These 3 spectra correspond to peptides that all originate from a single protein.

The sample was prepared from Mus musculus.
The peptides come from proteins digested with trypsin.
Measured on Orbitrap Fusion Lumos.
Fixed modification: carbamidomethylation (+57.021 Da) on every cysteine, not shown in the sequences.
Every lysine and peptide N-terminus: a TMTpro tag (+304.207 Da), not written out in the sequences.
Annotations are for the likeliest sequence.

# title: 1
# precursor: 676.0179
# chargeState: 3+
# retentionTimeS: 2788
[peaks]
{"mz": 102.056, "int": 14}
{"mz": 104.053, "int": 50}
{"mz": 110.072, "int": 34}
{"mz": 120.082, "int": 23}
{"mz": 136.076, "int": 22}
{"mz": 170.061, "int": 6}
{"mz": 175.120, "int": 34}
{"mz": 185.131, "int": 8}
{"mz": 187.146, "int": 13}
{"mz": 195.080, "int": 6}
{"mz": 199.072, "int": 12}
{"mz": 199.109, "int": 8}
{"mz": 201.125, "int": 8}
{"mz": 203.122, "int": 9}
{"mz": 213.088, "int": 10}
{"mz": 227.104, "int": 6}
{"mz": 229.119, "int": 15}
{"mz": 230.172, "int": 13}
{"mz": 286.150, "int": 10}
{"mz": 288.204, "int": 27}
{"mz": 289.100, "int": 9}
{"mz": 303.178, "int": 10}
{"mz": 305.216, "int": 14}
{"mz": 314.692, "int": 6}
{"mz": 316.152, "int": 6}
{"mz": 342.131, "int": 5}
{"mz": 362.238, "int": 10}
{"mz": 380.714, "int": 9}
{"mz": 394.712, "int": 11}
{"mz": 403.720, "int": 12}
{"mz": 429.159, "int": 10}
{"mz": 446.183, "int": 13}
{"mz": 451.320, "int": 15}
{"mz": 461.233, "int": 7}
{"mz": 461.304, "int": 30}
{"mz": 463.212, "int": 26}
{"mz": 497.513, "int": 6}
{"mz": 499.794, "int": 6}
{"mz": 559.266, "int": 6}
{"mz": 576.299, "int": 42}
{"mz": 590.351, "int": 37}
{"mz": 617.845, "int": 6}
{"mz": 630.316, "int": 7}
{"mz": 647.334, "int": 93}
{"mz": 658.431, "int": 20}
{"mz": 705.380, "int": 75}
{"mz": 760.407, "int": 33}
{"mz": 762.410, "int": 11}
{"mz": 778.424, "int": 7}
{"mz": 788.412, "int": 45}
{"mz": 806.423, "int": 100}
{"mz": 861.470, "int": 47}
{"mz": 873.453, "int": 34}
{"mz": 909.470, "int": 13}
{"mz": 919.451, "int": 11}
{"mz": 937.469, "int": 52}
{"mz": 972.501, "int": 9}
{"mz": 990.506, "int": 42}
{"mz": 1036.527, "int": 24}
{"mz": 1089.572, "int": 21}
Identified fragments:
806.423 b5
647.334 y5
705.380 b4
937.469 b6
104.053 imm(M)
861.470 y7
788.412 b5-18
576.299 y4
990.506 y8
590.351 b3
175.120 y1
760.407 y6
461.304 b2
463.212 y3
1036.527 b7
1089.572 y9
229.119 int. VE
102.056 imm(E)
305.216 intact tag
909.470 a6
446.183 y3-17
919.451 b6-18
362.238 b1
303.178 y2
286.150 y2-17
289.100 int. CQ
972.501 y8-18
380.714 y6^2+
185.131 int. IA
201.125 int. VE-28
559.266 y4-17
Proposed peptides:
#1 GVEDTMVETIALCQR (prob. 99%)

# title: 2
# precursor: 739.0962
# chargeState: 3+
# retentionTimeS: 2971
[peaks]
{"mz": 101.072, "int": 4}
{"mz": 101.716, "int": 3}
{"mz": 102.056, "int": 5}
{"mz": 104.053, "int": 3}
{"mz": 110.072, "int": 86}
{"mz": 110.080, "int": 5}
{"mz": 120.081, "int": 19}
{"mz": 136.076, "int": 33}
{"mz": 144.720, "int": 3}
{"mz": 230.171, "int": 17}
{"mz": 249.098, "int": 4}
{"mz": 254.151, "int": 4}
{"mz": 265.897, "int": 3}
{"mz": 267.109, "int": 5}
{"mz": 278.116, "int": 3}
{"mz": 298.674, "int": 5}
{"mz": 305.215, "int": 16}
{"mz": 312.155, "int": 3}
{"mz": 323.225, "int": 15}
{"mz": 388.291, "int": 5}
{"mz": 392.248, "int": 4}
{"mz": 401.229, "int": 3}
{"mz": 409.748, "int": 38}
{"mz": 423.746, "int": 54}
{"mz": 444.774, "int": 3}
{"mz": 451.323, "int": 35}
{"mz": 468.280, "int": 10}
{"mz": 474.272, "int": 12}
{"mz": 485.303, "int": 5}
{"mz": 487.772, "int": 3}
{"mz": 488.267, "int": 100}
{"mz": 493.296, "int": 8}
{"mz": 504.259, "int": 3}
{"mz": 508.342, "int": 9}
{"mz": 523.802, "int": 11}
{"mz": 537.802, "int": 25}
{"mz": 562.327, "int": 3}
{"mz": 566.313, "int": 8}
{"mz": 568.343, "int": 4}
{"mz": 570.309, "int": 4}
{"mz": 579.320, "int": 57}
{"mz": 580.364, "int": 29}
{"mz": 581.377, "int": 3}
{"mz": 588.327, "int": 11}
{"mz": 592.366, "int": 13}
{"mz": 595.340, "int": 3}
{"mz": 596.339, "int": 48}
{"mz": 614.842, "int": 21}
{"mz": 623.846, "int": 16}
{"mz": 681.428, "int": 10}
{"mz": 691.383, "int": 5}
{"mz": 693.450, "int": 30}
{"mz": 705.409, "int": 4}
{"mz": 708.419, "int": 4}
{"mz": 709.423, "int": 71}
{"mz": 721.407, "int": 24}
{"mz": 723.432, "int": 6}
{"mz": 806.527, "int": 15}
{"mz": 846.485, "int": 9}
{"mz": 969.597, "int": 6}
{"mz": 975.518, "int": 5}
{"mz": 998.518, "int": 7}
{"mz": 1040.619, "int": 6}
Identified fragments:
488.267 b5^2+
110.072 imm(H)
709.423 b3
423.746 b4^2+
596.339 b2
451.323 y1
136.076 imm(Y)
693.450 y3
580.364 y2
537.802 b6^2+
614.842 b8-18^2+
623.846 b8^2+
305.215 intact tag
806.527 y4
588.327 b7^2+
468.280 b1
681.428 a3
846.485 b4
969.597 y5
267.109 int. HE
975.518 b5
485.303 y5^2+
102.056 imm(E)
101.072 imm(Q)
568.343 a2
249.098 int. HE-18
Proposed peptides:
#1 YQLHEVTAYLLEK (prob. 99%)

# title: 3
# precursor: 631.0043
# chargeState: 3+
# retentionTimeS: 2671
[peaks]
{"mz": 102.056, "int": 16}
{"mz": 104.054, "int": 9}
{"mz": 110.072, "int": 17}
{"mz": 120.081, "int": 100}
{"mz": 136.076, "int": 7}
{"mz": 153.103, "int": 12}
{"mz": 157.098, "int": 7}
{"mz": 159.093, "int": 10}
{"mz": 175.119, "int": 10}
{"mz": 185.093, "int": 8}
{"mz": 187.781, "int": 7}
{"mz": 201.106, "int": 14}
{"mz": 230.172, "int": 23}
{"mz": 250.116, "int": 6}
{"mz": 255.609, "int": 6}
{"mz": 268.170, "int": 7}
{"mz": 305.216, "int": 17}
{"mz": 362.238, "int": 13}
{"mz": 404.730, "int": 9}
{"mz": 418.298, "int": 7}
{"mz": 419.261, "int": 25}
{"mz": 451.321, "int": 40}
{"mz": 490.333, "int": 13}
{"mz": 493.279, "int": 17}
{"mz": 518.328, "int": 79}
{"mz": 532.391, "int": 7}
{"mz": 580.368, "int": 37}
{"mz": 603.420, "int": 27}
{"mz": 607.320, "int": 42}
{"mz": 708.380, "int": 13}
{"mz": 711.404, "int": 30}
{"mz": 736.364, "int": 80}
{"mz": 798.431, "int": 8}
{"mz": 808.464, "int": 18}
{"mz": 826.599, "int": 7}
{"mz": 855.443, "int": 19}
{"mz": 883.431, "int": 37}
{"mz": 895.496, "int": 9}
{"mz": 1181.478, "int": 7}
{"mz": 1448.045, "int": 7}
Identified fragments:
120.081 imm(F)
736.364 b4
607.320 b3
451.321 y1
580.368 y2
883.431 b5
711.404 y3
855.443 a5
808.464 y4
305.216 intact tag
493.279 b2
102.056 imm(E)
362.238 b1
104.054 imm(M)
404.730 y4^2+
895.496 y5
185.093 int. SP
157.098 int. SP-28
Proposed peptides:
#1 GMNEFISPMEK (prob. 99%)

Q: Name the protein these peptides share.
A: Vacuolar protein sorting-associated protein 8 homolog (Vps8, Q0P5W1).

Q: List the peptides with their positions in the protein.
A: GMNEFISPMEK (687-697), YQLHEVTAYLLEK (1064-1076), GVEDTMVETIALCQR (1113-1127).

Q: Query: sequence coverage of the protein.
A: Coverage 3% (39/1427 residues).